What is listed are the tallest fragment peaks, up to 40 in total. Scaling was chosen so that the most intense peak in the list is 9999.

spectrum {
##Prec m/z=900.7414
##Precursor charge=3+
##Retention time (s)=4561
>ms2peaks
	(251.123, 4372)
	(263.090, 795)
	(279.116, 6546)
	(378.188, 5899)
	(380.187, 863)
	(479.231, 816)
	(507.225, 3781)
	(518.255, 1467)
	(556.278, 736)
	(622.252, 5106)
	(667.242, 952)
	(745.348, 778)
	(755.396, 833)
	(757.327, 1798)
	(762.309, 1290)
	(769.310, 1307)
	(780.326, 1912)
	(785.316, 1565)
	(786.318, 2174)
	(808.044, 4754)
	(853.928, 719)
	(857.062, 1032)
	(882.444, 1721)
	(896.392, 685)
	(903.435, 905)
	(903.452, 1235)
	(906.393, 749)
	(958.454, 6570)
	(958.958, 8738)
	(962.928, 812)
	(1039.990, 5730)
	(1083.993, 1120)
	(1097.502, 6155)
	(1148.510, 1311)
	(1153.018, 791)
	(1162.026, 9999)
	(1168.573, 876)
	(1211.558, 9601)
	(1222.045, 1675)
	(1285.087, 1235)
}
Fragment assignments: 1162.026 [y19++], 1211.558 [y20++], 958.958 [y16++ isotope], 958.454 [y16++], 279.116 [b2+], 1097.502 [y18++], 378.188 [b3+], 1039.990 [y17++], 622.252 [b5+], 808.044 [y20+++], 251.123 [a2+], 507.225 [b4+], 757.327 [a6+], 882.444 [y7+], 785.316 [b6+], 518.255 [y4+], 1285.087 [y21++], 857.062 [y21+++], 479.231 [a4+], 1153.018 [y19-H2O++], 745.348 [y12++]
Sequence: MFVEDYDPTIEDSYIQHVEVDR
Confidence: strong
Modifications: none
Molecular formula: C119H174N28O42S
Error: -1.4 ppm
Backbone bonds with an ion: 9 of 21
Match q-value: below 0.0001

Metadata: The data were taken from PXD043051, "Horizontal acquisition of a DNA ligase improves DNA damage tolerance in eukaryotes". This one is from Adineta vaga. The sample: material: whole animal soluble protein extract. The proteins were cleaved with trypsin. Data acquired on timsTOF Pro.